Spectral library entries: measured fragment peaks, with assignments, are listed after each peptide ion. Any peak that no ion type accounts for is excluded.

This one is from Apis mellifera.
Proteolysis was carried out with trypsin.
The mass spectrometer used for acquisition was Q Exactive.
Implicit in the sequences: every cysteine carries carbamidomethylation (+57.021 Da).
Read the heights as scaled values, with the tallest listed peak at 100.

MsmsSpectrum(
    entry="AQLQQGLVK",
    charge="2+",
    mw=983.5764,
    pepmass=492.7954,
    ms2=[(785.487,100,"y7"),(200.103,71,"b2"),(129.102,69,"y1-H2O"),(183.076,52,"b2-NH3"),(655.378,35,"y6-NH3"),(147.113,33,"y1"),(416.286,25,"y4"),(672.409,24,"y6"),(527.318,22,"y5-NH3"),(544.348,18,"y5"),(246.181,18,"y2"),(299.171,17,"int. QGL"),(427.228,10,"int. LQQG"),(313.186,7,"b3"),(398.237,3,"int. QGLV"),(270.182,3,"int. GLV")]
)
Posterior probability: 99%